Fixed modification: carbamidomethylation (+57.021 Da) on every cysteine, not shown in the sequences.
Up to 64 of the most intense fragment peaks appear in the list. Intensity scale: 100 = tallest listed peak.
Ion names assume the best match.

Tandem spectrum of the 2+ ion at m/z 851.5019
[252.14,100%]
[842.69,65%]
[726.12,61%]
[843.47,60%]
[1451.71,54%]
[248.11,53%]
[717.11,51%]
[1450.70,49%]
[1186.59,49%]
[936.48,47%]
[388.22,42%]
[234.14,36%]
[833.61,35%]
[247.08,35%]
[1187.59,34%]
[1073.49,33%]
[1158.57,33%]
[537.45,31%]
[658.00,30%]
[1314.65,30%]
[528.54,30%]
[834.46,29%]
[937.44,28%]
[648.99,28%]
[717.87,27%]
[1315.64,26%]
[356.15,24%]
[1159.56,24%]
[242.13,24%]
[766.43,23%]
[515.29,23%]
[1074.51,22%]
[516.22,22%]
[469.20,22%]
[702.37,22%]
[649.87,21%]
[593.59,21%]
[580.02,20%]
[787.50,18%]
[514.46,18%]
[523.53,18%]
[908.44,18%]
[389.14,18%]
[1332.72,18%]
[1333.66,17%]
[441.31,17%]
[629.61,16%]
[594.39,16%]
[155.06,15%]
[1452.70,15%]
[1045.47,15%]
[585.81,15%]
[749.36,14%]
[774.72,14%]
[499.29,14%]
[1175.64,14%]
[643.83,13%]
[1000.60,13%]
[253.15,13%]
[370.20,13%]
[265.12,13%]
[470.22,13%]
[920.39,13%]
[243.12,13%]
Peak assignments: {"155.06": "y1", "234.14": "y2-18", "248.11": "a2", "252.14": "y2", "370.20": "y3-18", "388.22": "y3", "389.14": "b3", "499.29": "y4-17", "537.45": "b8(2+)", "702.37": "b5", "726.12": "b11(2+)", "749.36": "y6-17", "766.43": "y6", "787.50": "y12(2+)", "842.69": "prec-18(2+)", "908.44": "a7", "936.48": "b7", "937.44": "b7+i", "1000.60": "y8", "1045.47": "a8", "1073.49": "b8", "1074.51": "b8+i", "1186.59": "b9", "1187.59": "b9+i", "1314.65": "b10", "1315.64": "b10+i", "1450.70": "b11", "1451.71": "b11+i"}
Peptide matches: {"QFLFR(+10.01)PHHIQK(+8.01)PK(+8.01)": 0.99}
Mods: a heavy SILAC label on R5, a heavy SILAC label on K11 and a heavy SILAC label on K13
Chemical formula: C62[13C]18H122N16[15N]8O16
Monoisotopic mass: 1700.9837 Da
Explained intensity: 54%
Protein match: Ubiquitin-like modifier-activating enzyme 6 (UBA6, A0AVT1)
Species: Homo sapiens
Neutral mass: 1700.989 Da
Residues whose order the peaks leave open: F2-L3, F4-R5, P6-H7

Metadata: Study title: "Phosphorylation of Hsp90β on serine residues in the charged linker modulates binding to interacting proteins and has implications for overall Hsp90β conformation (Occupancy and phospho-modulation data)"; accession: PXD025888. The sample derives from Homo sapiens. Tandem mass spectra were obtained on Orbitrap Fusion. Fragment masses are of low resolution, good to about 0.5 m/z.